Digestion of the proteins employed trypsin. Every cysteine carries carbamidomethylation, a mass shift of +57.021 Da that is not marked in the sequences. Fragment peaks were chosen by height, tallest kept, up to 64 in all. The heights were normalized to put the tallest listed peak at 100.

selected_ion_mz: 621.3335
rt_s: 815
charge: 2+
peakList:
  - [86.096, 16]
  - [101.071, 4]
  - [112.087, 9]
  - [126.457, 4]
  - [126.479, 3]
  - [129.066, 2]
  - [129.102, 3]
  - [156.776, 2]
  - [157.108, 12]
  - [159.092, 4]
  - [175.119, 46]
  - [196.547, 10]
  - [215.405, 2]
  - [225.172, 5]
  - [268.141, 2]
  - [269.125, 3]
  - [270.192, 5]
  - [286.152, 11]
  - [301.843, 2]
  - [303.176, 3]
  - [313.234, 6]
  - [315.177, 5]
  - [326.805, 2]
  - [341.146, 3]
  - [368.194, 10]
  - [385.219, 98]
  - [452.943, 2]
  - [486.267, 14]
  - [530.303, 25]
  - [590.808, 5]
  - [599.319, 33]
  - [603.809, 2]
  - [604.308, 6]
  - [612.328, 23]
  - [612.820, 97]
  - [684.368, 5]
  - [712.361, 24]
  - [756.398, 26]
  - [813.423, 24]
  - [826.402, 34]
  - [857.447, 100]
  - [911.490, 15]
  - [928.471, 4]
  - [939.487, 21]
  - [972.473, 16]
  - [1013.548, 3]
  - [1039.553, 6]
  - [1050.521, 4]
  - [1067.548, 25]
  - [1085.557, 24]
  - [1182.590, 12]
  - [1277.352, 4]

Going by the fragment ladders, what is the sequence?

Precursor (2+) at m/z 621.3335: neutral mass 1240.652 Da.

The y series goes from the C-terminus, and its starting value is water plus a proton (19.018):
y1 175.119: +156.101 = R
y2 303.176: +128.057 = Q
y4 530.303: +227.127 = possibly A + R, or L/I + N, or Q + V
y6 756.398: +226.095 = possibly E + P
y7 857.447: +101.049 = T
y8 972.473: +115.026 = D
y9 1085.557: +113.084 = L/I
Whole peptide (MH+) minus the last y ion: 156.10 = R

b series, read from the N-terminus, starting from a proton (1.007):
b2 270.192: +269.185 = possibly L/I + R
b3 385.219: +115.027 = D
b4 486.267: +101.048 = T
b6 712.361: +226.094 = possibly E + P
b7 826.402: +114.041 = N
b8 939.487: +113.085 = L/I
b9 1067.548: +128.061 = Q
MH+ - H2O - last b ion: 156.10 = R

Reading, N- to C-terminus: RLDT[226.094]NLQR (unresolved stretches are given as masses). Each L may be isoleucine.

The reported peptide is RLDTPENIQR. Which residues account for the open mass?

226.094 Da is PE, whose residues add up to 226.095.
Calculated mass 1240.652 Da; observed 1240.652 Da.

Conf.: high
Labelled peaks:
- y1, 175.119
- y2, 303.176
- y4, 530.303
- y6, 756.398
- y7, 857.447
- y8, 972.473
- y9, 1085.557
- b2, 270.192
- b3, 385.219
- b4, 486.267
- b6, 712.361
- b7, 826.402
- b8, 939.487
- b9, 1067.548
- y1-H2O, 157.108
- y2-NH3, 286.152
- b3-NH3, 368.194
- b9-NH3, 1050.521
- a6, 684.368
- a8, 911.490
- a9, 1039.553
- prec-H2O^2+, 612.328
- prec-NH3^2+, 612.820
- PEN internal, 341.146
- imm. L/I, 86.096
- imm. Q, 101.071
- imm. R-NH3, 112.087